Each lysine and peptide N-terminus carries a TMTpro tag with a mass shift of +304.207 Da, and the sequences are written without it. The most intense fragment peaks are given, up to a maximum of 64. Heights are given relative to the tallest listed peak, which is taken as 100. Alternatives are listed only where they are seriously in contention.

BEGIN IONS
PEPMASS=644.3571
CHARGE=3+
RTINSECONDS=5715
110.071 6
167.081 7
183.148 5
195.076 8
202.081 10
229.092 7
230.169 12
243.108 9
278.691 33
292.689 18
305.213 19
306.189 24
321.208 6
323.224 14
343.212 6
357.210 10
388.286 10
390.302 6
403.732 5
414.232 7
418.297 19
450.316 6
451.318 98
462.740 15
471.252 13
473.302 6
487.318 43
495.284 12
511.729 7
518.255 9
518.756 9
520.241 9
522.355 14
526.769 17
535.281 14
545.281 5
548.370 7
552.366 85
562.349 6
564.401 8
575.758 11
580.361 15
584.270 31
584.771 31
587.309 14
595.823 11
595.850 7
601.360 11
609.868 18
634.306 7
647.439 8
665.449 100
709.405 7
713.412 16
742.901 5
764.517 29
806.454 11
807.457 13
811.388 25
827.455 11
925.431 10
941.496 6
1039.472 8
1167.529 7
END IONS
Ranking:
#1 LS(+79.97)PENNQVLTK: 99%
Modifications: phosphorylation on S2 | Calculated mass: 1930.0422 Da | Precursor error: +3.8 ppm | Intensity explained: 49% | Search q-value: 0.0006 | Stretches of unproven order: S2-E4
Peak assignments: int(NN) at 229.092, int(NQ) at 243.108, tag ion at 305.213, a1 at 390.302, b1 at 418.297, y1 at 451.318, b2-H3PO4 at 487.318, y2 at 552.366, y3-H2O at 647.439, y3 at 665.449, b4-H3PO4 at 713.412, y4 at 764.517, b4 at 811.388, b5-H3PO4 at 827.455, b5 at 925.431, b6-H3PO4 at 941.496, b6 at 1039.472, b7 at 1167.529

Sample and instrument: Phosphoproteomics runs (pSer/pThr/pTyr) of TMT-labelled multiplexed samples, acquired in several TMT batches, each fractionated before LC-MS. Sample details: fraction: 1. The enzyme used for digestion was trypsin. Peptide fragmentation: HCD.